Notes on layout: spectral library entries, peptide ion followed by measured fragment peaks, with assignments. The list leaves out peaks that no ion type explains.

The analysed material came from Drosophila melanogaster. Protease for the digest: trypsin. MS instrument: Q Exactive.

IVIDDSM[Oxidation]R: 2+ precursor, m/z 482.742
m_z 175.119 | height 1930 | label y1+
m_z 185.165 | height 10000 | label a2+
m_z 213.159 | height 4019 | label b2+
m_z 345.187 | height 1076 | label y3-CH4SO+
m_z 409.187 | height 1353 | label y3+
m_z 460.214 | height 1396 | label y4-CH4SO+
m_z 524.211 | height 1556 | label y4+
m_z 575.242 | height 2404 | label y5-CH4SO+
m_z 639.237 | height 3215 | label y5+
m_z 688.324 | height 7744 | label y6-CH4SO+
m_z 752.322 | height 3909 | label y6+
m_z 787.391 | height 1345 | label y7-CH4SO+
m_z 851.382 | height 1170 | label y7+
Confidence: 0.99

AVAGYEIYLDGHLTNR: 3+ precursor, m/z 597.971
m_z 110.071 | height 941 | label immonium H
m_z 136.075 | height 6167 | label immonium Y
m_z 143.118 | height 10000 | label a2+
m_z 171.113 | height 4827 | label b2+
m_z 175.118 | height 1230 | label y1+
m_z 193.098 | height 1318 | label int(GY-CO)
m_z 215.139 | height 1060 | label int(LT)
m_z 221.092 | height 1030 | label int(GY)
m_z 242.150 | height 481 | label b3+
m_z 243.133 | height 673 | label int(EI)
m_z 249.160 | height 995 | label int(IY-CO)
m_z 265.118 | height 653 | label int(YE-CO)
m_z 277.154 | height 547 | label int(IY)
m_z 289.160 | height 679 | label y2+
m_z 292.128 | height 1500 | label int(AGY)
m_z 293.110 | height 1271 | label int(YE)
m_z 350.134 | height 1262 | label int(GYE)
m_z 390.207 | height 1344 | label y3+
m_z 421.169 | height 2190 | label int(AGYE)
m_z 503.293 | height 1132 | label y4+
m_z 697.374 | height 4653 | label y6+
m_z 812.401 | height 6157 | label y7+
m_z 925.482 | height 4614 | label y8+
m_z 1088.548 | height 8232 | label y9+
m_z 1621.795 | height 1456 | label y14+
Confidence: 0.99